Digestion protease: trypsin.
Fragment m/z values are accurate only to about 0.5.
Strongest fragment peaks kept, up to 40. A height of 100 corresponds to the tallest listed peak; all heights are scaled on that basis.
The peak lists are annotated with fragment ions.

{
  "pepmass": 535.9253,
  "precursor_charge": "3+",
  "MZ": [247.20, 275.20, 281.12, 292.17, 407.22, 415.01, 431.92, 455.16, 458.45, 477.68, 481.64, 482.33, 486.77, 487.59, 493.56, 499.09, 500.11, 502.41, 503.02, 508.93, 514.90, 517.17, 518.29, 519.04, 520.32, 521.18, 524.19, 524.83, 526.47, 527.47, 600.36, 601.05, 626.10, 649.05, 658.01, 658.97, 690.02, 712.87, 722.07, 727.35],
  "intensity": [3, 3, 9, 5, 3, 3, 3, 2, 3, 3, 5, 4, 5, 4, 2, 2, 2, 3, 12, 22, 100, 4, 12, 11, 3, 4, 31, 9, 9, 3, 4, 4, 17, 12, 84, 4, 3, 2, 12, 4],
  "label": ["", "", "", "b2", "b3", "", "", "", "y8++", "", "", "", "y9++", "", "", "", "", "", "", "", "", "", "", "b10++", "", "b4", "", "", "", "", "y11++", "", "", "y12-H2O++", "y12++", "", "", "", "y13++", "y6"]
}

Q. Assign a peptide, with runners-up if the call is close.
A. {"YKDNLGSTGTM(ox)M(ox)KK": 0.99}

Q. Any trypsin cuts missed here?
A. The count is 2, after K2 and K13.

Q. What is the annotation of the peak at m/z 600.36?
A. m/z: 600.36 | Ion: y11++ | Description: the last 11 residues (NLGSTGTMMKK), charge 2+

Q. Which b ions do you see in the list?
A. b2, b3, b4 and b10.